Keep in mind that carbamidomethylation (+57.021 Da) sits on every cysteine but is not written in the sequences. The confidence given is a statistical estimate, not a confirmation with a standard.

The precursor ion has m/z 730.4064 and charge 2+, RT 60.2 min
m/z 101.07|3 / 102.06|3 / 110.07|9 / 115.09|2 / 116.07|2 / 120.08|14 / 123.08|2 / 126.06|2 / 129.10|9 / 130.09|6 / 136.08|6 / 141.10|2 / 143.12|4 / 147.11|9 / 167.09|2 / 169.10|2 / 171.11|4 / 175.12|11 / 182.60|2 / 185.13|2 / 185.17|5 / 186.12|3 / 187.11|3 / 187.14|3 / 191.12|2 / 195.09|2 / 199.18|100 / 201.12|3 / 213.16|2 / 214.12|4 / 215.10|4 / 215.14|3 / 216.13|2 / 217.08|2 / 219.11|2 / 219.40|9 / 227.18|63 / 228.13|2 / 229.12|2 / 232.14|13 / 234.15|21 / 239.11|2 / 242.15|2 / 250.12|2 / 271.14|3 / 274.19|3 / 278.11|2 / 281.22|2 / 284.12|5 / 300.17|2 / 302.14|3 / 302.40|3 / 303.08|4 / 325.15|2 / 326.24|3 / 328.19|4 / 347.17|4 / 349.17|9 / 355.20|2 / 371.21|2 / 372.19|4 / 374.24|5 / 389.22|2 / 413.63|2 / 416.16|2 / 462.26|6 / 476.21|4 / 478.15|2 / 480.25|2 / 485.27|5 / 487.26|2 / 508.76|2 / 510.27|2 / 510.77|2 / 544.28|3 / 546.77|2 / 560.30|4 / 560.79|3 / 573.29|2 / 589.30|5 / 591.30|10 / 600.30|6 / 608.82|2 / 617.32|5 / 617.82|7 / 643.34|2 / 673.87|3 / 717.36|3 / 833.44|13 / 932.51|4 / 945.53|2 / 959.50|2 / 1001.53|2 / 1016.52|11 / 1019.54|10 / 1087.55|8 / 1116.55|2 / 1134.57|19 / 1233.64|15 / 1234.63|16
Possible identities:
  LIVDSVK[+114.0429]ELDSK: 0.99
Chemical formula: C63H110N16O23 | Calculated monoisotopic mass: 1458.7930 Da | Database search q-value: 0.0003 | From protein: Double-strand-break repair protein rad21 homolog (RAD21, O60216) | Taxon: Homo sapiens | Observed mass: 1458.798 Da | Order taken from the database: none
What each peak is: 102.06 is imm. E, 129.10 is y(1)-H2O, 130.09 is y(1)-NH3, 147.11 is y(1), 169.10 is int(SV-H2O), 185.17 is int(IV-CO), 187.11 is int(SV), 199.18 is a(2), 201.12 is int(LD-CO), 213.16 is int(IV), 215.10 is int(VD), 216.13 is y(2)-H2O, 227.18 is b(2), 229.12 is int(LD), 234.15 is y(2), 284.12 is int(VDS-H2O), 302.14 is int(VDS), 326.24 is b(3), 328.19 is int(IVD), 349.17 is y(3), 372.19 is int(K[+114.0429]E), 462.26 is y(4), 485.27 is int(K[+114.0429]EL), 510.27 is y(8)(2+), 544.28 is int(DSVK[+114.0429]), 573.29 is y(5)-H2O, 591.30 is y(5), 600.30 is int(K[+114.0429]ELD), 617.32 is y(10)(2+), 833.44 is y(6), 932.51 is y(7), 1001.53 is y(8)-H2O, 1019.54 is y(8), 1116.55 is y(9)-H2O, 1134.57 is y(9), 1233.64 is y(10), 1234.63 is y(10)+i

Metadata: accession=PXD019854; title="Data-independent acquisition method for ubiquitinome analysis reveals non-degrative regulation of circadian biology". Material from Homo sapiens was analysed. Recorded for this sample: strain: U2OS; material: cells; treatment: MG132 (proteasome inhibitor); dose: 10 µM; time: 4 h; medium: DMEM with 10% fetal bovine serum; extract: diGly (K-ε-GG) antibody enrichment; fraction: pool P2. Digestion: trypsin. Mass spectrometer: Q Exactive. Fragmentation method: HCD.